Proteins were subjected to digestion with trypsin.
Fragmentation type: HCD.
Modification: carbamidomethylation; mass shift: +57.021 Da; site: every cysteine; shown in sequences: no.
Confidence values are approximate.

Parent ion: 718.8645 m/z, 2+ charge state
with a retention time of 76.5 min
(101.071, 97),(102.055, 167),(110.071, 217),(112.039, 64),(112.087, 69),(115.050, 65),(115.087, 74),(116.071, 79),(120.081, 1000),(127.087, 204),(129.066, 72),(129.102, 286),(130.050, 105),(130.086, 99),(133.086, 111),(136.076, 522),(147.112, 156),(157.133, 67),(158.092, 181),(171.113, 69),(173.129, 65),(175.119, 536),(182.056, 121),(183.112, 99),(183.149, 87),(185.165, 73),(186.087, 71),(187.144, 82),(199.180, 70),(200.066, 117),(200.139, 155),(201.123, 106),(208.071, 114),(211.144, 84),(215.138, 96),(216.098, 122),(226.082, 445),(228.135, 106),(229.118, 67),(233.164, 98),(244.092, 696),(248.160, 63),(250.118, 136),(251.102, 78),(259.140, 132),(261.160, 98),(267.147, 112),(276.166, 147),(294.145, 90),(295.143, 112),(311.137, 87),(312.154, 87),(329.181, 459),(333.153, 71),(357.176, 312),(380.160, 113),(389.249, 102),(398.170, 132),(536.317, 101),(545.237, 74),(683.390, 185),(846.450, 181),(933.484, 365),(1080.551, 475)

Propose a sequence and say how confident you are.
[Formyl]-TNIFSYFFLTR, probable

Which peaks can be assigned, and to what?
a1	102.055
immonium R-NH3	112.087
immonium F	120.081
b1	130.050
immonium Y	136.076
y1-NH3	158.092
y1	175.119
int LT-CO	187.144
int NI-CO	200.139
int LT	215.138
a2	216.098
b2-H2O	226.082
int NI	228.135
int IF-CO	233.164
b2	244.092
int SY	251.102
y2-NH3	259.140
int IF	261.160
int FF-CO	267.147
y2	276.166
int FF	295.143
int YF	311.137
a3	329.181
b3	357.176
int FSY-H2O	380.160
y3	389.249
int FSY	398.170
y4	536.317
int FSYF	545.237
y5	683.390
y6	846.450
y7	933.484
y8	1080.551